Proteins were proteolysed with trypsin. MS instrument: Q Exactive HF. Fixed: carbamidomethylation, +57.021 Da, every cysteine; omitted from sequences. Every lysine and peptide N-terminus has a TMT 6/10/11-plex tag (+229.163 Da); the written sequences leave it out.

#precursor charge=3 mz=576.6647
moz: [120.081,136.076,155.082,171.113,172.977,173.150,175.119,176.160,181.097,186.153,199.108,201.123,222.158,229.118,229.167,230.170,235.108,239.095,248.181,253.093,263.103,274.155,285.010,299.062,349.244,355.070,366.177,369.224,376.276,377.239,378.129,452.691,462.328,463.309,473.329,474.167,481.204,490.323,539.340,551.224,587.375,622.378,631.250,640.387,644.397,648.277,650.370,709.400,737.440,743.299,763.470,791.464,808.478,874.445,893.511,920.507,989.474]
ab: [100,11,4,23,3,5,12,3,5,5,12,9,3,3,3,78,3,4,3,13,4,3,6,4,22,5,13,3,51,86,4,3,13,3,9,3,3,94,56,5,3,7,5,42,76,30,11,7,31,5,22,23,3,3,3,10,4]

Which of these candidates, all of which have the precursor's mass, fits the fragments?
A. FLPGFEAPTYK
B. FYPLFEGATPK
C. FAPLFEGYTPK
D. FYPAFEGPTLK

The answer is A. Matching b and y ions: 12 for A, 3 for B, 5 for C and 2 for D.

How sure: 99%
Annotation: 120.081 [imm. F], 136.076 [imm. Y], 155.082 [internal-PG], 171.113 [internal-PT-CO], 181.097 [internal-PT-H2O], 199.108 [internal-PT], 230.170 [cleaved tag], 349.244 [a1], 369.224 [y4^2+], 376.276 [y1], 377.239 [b1], 462.328 [a2], 490.323 [b2], 539.340 [y2], 587.375 [b3], 622.378 [y3-H2O], 640.387 [y3], 644.397 [b4], 737.440 [y4], 763.470 [a5], 791.464 [b5], 808.478 [y5], 920.507 [b6]